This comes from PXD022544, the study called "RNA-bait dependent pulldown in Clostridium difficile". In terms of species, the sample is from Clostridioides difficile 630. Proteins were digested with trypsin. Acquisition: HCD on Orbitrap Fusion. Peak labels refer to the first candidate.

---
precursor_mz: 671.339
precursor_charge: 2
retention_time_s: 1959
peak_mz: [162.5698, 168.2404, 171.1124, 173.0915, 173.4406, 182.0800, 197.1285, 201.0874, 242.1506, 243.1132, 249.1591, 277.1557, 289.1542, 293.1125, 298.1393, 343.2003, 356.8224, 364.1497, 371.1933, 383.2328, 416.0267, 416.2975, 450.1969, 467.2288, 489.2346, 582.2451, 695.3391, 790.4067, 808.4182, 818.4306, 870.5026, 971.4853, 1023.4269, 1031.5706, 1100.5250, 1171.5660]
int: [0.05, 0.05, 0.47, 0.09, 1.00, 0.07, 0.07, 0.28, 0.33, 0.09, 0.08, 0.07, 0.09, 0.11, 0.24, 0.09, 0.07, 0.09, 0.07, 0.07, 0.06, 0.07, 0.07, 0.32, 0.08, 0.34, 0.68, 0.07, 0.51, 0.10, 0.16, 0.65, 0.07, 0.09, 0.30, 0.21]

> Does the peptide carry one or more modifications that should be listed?
No, nothing to report.

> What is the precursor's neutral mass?
That works out to 1340.663 Da: (m/z − 1.00728) × 2.

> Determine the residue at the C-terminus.
Tyrosine, written Y.

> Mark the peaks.
y1 = 182.0800 | y3 = 467.2288 | y4 = 582.2451 | y5 = 695.3391 | y6 = 808.4182 | y7 = 971.4853 | y8 = 1100.5250 | y9 = 1171.5660 | b2 = 171.1124 | b3 = 242.1506 | b4 = 371.1933 | b9 = 1031.5706 | y2-H2O = 293.1125 | y3-NH3 = 450.1969 | y6-H2O = 790.4067 | a4 = 343.2003 | int(AE-CO) = 173.0915 | int(AE) = 201.0874 | int(YI-CO) = 249.1591 | int(YI) = 277.1557 | int(AEY) = 364.1497

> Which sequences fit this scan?
GLAEYIIDREY, 0.99

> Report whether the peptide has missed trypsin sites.
After R9; 1 in total.